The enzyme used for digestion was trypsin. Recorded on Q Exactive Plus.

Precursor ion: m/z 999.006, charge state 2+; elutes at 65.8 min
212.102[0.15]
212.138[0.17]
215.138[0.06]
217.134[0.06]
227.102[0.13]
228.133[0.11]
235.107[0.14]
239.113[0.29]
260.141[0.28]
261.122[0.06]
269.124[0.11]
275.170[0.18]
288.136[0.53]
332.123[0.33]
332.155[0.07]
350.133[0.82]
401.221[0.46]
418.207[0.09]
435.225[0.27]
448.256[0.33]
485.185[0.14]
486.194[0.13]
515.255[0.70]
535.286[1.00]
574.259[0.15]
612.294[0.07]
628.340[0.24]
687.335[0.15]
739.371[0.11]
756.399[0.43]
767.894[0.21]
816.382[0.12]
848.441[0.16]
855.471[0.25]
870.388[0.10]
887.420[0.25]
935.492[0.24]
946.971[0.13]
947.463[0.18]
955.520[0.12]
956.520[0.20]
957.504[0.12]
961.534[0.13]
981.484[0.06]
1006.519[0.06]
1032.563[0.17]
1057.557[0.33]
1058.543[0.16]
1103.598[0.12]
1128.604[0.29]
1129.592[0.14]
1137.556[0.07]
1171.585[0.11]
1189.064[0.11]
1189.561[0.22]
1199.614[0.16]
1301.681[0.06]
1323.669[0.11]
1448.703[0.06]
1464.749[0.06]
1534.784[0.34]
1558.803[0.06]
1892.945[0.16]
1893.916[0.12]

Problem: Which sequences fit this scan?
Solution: FSDIPNGYAAIEAIPYAGK (0.99)

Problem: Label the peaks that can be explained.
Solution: 235.107 is b2, 269.124 is PNG internal, 275.170 is y3, 332.123 is b3-H2O, 350.133 is b3, 535.286 is y5, 574.259 is PNGYAA internal, 767.894 is y15^2, 848.441 is y8, 961.534 is y9, 1032.563 is y10, 1103.598 is y11, 1323.669 is y13, 1534.784 is y15

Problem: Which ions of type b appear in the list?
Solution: b2 and b3.